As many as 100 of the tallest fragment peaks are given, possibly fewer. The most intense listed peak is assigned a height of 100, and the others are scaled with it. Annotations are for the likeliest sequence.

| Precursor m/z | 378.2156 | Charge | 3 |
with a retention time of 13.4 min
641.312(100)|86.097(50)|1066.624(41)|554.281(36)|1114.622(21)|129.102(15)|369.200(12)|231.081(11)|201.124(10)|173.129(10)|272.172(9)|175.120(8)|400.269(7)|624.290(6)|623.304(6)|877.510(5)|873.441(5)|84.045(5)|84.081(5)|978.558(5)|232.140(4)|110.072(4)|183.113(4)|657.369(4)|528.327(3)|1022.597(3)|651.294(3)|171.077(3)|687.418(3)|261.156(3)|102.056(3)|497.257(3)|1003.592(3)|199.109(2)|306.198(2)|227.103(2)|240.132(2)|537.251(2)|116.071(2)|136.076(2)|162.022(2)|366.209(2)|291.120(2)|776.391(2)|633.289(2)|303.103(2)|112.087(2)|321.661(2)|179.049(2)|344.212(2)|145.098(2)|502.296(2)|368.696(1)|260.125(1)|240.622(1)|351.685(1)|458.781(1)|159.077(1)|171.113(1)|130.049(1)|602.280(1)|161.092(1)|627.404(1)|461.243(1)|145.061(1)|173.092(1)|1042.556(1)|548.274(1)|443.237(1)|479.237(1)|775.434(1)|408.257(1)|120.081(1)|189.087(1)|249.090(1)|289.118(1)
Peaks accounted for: 84.045 E-H2O immonium | 84.081 K-NH3 immonium | 86.097 L/I immonium | 102.056 a1 | 112.087 R-NH3 immonium | 175.120 y1 | 189.087 a2 | 272.172 y2 | 344.212 y6^2+ | 400.269 y3 | 408.257 y7^2+ | 458.781 y8^2+ | 502.296 y9^2+ | 602.280 b6-H2O | 687.418 y6 | 1003.592 y9
Leading candidate: ESTKSSIKPR (0.99)
Chemical formula: C47H85N15O17
Error: +0.2 ppm
Protein match: Intermembrane lipid transfer protein VPS13B (VPS13B, Q7Z7G8)
Protein's organism: Homo sapiens
Neutral mass: 1131.625 Da

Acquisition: Taxonomy: Homo sapiens. Experimental condition: extract: MHC class I immunoprecipitated peptides. The peptides were analyzed without enzymatic digestion. Instrument | orbitrap.